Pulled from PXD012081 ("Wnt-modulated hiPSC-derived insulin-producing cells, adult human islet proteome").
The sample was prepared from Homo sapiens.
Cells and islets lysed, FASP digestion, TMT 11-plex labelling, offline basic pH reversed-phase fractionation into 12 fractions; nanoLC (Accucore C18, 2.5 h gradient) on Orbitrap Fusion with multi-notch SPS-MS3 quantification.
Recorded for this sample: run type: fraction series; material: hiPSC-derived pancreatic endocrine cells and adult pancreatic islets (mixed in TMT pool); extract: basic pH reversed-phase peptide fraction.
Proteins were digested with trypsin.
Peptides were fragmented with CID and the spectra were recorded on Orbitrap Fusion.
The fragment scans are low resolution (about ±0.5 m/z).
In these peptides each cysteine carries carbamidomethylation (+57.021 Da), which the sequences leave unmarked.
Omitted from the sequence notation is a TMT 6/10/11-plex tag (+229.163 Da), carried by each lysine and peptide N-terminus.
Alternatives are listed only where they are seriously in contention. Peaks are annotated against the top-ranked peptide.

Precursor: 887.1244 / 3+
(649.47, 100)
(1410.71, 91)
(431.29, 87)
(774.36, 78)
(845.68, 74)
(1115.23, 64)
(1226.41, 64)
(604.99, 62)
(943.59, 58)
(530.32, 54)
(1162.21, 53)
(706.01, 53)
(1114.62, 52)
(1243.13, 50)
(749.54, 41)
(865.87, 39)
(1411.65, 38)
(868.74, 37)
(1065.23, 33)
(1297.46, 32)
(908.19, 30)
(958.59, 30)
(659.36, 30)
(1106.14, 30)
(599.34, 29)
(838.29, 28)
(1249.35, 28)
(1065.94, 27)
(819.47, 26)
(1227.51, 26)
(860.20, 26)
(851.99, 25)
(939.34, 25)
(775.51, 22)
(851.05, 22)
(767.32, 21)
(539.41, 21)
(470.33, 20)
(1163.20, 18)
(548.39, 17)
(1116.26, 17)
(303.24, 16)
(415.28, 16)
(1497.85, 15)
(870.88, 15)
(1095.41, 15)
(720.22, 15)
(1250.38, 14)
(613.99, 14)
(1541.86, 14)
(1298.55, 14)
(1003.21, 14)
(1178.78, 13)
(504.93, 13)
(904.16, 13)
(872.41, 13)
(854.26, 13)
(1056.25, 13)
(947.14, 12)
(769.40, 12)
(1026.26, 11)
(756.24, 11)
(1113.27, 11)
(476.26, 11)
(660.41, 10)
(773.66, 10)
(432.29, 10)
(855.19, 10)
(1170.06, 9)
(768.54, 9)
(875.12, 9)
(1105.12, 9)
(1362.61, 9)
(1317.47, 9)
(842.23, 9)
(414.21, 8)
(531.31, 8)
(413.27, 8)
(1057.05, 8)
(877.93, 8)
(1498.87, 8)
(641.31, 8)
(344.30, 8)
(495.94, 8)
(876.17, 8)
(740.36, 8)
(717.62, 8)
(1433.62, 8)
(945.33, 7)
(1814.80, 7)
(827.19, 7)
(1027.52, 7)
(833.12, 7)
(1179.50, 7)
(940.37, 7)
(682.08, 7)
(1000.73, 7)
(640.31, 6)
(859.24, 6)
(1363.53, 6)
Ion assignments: 303.24 (y2 +QR), 431.29 (y3 +Q), 530.32 (y4 +V), 659.36 (y5 +E), 774.36 (y6 +D), 845.68 (y7 +A), 958.59 (y8 +I), 1162.21 (y10 +GM(+15.99)), 1249.35 (y11 +S), 1362.61 (y12 +I), 682.08 (y12²⁺), 1433.62 (y13 +A), 717.62 (y13²⁺), 947.14 (y18²⁺), 344.30 (b1 +N), 415.28 (b2 +A), 599.34 (b4 +PS), 767.32 (b6 +PA), 838.29 (b7 +A), 939.34 (b8 +T), 1297.46 (b12), 649.47 (b12²⁺), 1410.71 (b13 +I), 706.01 (b13²⁺), 1497.85 (b14 +S), 749.54 (b14²⁺), 1814.80 (b17 +GM(+15.99)I), 908.19 (b17²⁺), 943.59 (b18²⁺ +A), 1115.23 (b21²⁺ +DEV), 1179.50 (b22²⁺ +Q), 1243.13 (b23²⁺ +Q), 413.27 (y3-H2O), 414.21 (y3-NH3), 641.31 (y5-H2O), 640.31 (b12-H2O²⁺), 740.36 (b14-H2O²⁺), 1106.14 (b21-H2O²⁺), 1170.06 (b22-H2O²⁺), 432.29 (y3 13C), 531.31 (y4 13C), 660.41 (y5 13C), 775.51 (y6 13C), 940.37 (b8 13C), 1163.20 (y10 13C), 1250.38 (y11 13C), 1298.55 (b12 13C), 1363.53 (y12 13C), 1411.65 (b13 13C), 1498.87 (b14 13C)
Match: NAPSPAATSSIAISGM(+15.99)IADEVQQR [confident]
Modifications: oxidation on M16; Formula: C108[13C]4H188N31[15N]O40S; Theoretical neutral mass: 2658.3486 Da; Precursor error: +1.0 ppm; Explained intensity: 62%; Bonds covered: 18 of 23; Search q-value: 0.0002; Organism: Homo sapiens; Precursor neutral mass: 2658.351 Da; Order taken from the database: P3-S4, P5-A6, S9-I11, G15-M16